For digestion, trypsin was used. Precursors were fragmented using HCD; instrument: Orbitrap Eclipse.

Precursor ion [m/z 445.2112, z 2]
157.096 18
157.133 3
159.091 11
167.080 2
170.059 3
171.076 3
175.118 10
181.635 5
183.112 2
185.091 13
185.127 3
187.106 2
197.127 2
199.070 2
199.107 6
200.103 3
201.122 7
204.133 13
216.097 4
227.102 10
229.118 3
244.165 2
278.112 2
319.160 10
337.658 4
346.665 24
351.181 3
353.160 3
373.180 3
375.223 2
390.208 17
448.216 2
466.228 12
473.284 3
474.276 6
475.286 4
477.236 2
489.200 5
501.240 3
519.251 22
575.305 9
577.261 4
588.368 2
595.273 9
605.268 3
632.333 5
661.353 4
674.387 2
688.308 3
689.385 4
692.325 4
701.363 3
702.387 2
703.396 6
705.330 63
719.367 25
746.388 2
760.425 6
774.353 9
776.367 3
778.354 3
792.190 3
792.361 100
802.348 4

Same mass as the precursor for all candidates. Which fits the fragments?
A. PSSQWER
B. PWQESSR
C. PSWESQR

Which one? C, PSWESQR.

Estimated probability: 99%
Peak labels: 792.36 (y6), 705.33 (y5), 519.25 (y4), 157.10 (a2), 390.21 (y3), 185.09 (b2), 159.09 (imm W), 175.12 (y1), 774.35 (y6-H2O), 216.10 (internal SQ), 353.16 (b3-H2O), 501.24 (y4-H2O), 373.18 (y3-NH3), 688.31 (y5-NH3), 167.08 (b2-H2O)